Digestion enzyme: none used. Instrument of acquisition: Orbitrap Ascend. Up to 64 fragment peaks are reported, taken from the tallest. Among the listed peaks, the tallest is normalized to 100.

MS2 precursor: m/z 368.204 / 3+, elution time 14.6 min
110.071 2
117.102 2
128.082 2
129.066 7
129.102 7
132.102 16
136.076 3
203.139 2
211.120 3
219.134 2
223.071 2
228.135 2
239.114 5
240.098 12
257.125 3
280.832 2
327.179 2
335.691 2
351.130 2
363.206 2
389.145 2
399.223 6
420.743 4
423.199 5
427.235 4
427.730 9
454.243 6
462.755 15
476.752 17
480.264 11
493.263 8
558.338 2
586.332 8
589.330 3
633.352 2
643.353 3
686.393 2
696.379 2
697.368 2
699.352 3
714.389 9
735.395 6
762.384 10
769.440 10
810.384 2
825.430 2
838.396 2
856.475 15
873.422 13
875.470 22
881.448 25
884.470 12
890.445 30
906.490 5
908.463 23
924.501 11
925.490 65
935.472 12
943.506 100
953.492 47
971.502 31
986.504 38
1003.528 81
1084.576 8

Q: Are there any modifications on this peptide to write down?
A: None.

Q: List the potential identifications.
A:
  VQQRRESSL (98%)

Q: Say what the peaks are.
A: 132.102 = y1 | 219.134 = y2 | 875.470 = y7 | 1003.528 = y8 | 228.135 = b2 | 399.223 = b6++ | 884.470 = b7 | 971.502 = b8 | 986.504 = y8-NH3 | 493.263 = y8-H2O++ | 953.492 = b8-H2O | 856.475 = a7 | 943.506 = a8

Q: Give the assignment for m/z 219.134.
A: The ion y2 accounts for m/z 219.134: the last 2 residues (SL), charge 1+.

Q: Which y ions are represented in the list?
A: y1, y2, y7 and y8.